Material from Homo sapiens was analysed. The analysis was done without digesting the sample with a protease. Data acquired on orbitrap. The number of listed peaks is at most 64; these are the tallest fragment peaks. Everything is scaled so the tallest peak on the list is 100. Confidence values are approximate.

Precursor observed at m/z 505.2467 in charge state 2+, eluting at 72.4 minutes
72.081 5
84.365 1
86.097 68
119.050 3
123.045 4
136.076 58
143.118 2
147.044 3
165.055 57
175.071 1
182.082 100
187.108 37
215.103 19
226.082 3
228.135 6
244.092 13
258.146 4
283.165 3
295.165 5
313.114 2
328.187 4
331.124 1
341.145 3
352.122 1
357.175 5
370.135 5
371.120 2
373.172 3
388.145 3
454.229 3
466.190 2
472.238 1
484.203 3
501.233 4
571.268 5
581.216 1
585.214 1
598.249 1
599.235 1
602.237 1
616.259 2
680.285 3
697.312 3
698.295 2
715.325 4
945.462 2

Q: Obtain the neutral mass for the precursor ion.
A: The expression (m/z − 1.00728) × 2 evaluates to 1008.479 Da.

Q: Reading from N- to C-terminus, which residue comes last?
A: Tyrosine, symbol Y.

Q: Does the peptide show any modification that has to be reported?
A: None to report.

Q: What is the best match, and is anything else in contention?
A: DVINESGLY
Match confidence: very strong

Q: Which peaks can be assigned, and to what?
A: {"182.082": "y(1)", "86.097": "L/I immonium", "136.076": "Y immonium", "187.108": "a(2)", "215.103": "b(2)", "244.092": "int. NE", "228.135": "int. IN", "357.175": "int. INE", "571.268": "b(5)", "72.081": "V immonium", "295.165": "y(2)", "328.187": "b(3)", "258.146": "int. SGL", "715.325": "b(7)", "226.082": "int. NE-H2O", "697.312": "b(7)-H2O", "388.145": "int. NESG", "313.114": "int. NES-H2O", "698.295": "b(7)-NH3", "331.124": "int. NES"}

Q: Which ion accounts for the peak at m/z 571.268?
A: It is b(5) at m/z 571.268: the first 5 residues (DVINE), charge 1+.

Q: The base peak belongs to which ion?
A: The peak at m/z 182.082 is the ion y(1), which here means the last residue (Y), charge 1+.

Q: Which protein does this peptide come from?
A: WD repeat-containing protein 3 (WDR3, Q9UNX4), residues 135 to 143.

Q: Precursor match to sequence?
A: A theoretical m/z of 505.2455 puts the error at +2.4 ppm.